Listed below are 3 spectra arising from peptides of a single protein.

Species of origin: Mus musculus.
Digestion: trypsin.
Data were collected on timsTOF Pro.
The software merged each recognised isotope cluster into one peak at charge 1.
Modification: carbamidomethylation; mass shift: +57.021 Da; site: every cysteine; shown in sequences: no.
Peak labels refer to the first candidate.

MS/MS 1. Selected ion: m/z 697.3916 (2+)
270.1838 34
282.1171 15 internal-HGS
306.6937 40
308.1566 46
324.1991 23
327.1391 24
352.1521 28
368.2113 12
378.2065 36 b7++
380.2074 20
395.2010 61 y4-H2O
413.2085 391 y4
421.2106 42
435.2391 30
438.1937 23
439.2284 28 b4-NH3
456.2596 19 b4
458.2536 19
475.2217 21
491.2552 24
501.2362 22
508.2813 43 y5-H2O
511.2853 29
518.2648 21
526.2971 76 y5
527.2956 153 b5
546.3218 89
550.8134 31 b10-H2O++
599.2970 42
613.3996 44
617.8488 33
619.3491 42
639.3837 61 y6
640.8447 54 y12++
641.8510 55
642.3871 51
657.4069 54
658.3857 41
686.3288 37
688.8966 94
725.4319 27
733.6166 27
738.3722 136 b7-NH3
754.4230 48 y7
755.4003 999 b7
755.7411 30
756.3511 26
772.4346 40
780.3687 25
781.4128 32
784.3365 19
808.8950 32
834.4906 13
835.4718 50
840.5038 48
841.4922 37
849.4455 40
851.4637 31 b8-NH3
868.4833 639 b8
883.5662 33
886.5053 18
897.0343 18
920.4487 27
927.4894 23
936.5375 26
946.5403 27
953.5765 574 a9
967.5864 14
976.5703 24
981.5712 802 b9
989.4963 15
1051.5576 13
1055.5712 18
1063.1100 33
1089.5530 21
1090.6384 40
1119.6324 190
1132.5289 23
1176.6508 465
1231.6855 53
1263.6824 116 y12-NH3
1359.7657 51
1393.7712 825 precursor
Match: LRGEALDLLHGSL (0.99)

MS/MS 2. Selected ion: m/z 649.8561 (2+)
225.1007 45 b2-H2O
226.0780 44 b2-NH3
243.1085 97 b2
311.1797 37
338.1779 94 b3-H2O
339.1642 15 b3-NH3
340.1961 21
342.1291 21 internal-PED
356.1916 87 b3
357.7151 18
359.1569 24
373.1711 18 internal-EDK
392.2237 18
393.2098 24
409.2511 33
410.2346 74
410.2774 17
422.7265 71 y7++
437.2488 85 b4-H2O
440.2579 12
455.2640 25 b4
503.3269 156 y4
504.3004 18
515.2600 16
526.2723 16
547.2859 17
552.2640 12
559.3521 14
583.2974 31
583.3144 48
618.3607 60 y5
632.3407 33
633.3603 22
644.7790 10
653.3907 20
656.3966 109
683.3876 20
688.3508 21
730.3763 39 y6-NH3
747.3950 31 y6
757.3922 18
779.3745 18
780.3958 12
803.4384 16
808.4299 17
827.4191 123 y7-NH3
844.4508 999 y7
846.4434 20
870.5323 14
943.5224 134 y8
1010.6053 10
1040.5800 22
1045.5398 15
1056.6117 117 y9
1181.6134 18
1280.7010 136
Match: QNLVPEDKLSR (0.99)

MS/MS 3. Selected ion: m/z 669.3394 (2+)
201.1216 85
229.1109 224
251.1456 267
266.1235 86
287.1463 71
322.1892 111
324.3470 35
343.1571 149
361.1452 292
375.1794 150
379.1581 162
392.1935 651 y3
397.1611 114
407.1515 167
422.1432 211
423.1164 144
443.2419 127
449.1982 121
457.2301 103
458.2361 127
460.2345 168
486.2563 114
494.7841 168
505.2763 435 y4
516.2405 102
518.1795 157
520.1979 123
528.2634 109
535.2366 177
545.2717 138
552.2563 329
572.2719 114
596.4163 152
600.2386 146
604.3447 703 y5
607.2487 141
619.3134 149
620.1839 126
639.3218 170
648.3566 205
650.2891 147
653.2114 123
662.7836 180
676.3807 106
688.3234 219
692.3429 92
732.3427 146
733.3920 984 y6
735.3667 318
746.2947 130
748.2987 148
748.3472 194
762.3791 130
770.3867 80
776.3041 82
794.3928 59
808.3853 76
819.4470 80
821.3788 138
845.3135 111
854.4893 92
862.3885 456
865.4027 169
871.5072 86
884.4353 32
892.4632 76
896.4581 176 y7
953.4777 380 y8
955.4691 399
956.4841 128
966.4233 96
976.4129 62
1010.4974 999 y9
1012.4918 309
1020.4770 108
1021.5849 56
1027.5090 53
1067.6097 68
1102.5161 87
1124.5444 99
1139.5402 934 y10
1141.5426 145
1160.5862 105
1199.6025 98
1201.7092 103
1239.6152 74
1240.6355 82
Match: VVEGGYEVLNMK (0.99)

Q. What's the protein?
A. L-lactate dehydrogenase C chain (Ldhc, P00342).

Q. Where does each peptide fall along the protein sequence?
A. QNLVPEDKLSR (10-20), LRGEALDLLHGSL (58-70), VVEGGYEVLNMK (234-245).

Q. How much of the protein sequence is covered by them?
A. Of 332 residues, they cover 36 (11%).